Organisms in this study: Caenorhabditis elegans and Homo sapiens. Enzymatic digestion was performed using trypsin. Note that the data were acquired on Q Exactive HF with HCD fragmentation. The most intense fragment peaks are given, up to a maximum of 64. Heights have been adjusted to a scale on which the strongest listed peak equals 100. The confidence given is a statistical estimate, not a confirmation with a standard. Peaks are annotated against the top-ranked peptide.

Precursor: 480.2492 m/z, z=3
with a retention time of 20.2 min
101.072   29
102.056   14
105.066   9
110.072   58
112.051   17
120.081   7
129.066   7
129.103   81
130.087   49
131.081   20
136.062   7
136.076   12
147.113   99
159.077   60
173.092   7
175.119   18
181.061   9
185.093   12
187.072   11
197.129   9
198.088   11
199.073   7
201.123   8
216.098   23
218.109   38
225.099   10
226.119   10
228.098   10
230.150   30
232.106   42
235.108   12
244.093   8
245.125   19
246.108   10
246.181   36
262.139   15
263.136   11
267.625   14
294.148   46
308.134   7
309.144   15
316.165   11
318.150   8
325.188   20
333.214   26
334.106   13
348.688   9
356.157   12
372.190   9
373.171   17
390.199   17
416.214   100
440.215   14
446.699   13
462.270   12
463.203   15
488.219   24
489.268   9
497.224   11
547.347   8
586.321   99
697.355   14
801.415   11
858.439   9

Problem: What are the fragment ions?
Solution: 147.113 y1 +K | 246.181 y2 +V | 333.214 y3 +S | 547.347 y5 +TI | 225.099 b2 +HS | 463.203 b4 +TH | 232.106 b4++ | 267.625 b5++ +A | 318.150 b6++ +T | 446.699 b8++ +EQ | 497.224 b9++ +T | 129.103 y1-H2O | 130.087 y1-NH3 | 308.134 b3-H2O | 309.144 b6-H2O++ | 488.219 b9-H2O++ | 101.072 Q immonium | 102.056 E immonium | 110.072 H immonium

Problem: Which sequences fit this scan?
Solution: HSTHATEQTISVK
Confidence: 99%

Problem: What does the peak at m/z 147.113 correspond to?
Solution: The annotation at m/z 147.113 is y1, which stands for the last residue (K), charge 1+.